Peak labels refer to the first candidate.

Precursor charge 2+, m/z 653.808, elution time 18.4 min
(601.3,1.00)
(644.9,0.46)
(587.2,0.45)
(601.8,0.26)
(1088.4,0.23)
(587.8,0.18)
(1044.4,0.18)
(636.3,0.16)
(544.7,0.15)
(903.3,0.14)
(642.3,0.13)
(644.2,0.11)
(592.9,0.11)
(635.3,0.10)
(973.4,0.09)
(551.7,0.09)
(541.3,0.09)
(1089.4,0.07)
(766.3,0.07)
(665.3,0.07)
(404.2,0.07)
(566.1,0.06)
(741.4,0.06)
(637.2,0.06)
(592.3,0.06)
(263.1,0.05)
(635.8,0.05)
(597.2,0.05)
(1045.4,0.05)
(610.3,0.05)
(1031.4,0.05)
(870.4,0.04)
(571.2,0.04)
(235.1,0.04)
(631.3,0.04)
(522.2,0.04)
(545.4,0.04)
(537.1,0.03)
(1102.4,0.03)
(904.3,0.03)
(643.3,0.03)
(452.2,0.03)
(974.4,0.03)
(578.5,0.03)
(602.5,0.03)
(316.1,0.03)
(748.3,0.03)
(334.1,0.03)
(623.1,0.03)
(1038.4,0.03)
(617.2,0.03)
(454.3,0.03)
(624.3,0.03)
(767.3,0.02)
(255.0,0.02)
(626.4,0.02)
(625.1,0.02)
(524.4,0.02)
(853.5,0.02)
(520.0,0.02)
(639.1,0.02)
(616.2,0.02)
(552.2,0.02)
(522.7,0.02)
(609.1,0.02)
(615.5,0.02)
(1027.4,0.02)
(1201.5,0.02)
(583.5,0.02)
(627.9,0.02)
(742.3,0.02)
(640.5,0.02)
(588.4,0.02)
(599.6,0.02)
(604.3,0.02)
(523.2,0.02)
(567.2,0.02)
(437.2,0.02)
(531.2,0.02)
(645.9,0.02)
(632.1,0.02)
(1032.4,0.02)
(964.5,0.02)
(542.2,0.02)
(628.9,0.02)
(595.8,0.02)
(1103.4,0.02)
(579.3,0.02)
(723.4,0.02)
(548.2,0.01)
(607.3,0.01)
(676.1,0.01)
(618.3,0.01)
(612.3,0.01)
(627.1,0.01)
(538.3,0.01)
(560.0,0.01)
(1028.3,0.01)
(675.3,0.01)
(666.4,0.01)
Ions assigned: 235.1 a2 | 263.1 b2 | 316.1 b3-H2O | 334.1 b3 | 404.2 y4 | 522.7 y10^2 | 541.3 y5 | 542.2 y5 13C | 544.7 b10^2 | 566.1 b5 | 567.2 b5 13C | 601.3 b11^2 | 642.3 y6 | 643.3 y6 13C | 644.9 prec-H2O^2 | 665.3 b6 | 666.4 b6 13C | 741.4 y7 | 742.3 y7 13C | 748.3 b7-H2O | 766.3 b7 | 767.3 b7 13C | 870.4 y8 | 903.3 b8 | 904.3 b8 13C | 973.4 y9 | 974.4 y9 13C | 1027.4 y10-NH3 | 1028.3 y10-NH3 13C | 1031.4 b9 | 1032.4 b9 13C | 1044.4 y10 | 1045.4 y10 13C | 1088.4 b10 | 1089.4 b10 13C
Sequences that fit:
- VYACEVTHQGLS, probability 0.99
Mods: none
Monoisotopic mass: 1305.6023 Da
Cleavages seen: 10 of 11
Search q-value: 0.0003
Neutral mass: 1305.601 Da

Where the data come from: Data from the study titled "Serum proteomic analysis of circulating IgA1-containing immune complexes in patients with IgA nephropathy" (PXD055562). The sample derives from Homo sapiens. The study asks which serum proteins travel with IgA1 in circulating immune complexes in IgA nephropathy. Serum IgA1 from patients and healthy controls was purified and separated by size exclusion chromatography into three molecular forms: immune complexes, polymeric IgA1 and monomeric IgA1. Each form was proteolytically digested and its proteome profiled by LC-MS. Sample details: material: blood serum; extract: monomeric IgA1 fraction. Proteolysis was carried out with trypsin. Data were collected on LTQ Orbitrap Velos. Fragment masses are of low resolution, good to about 0.5 m/z.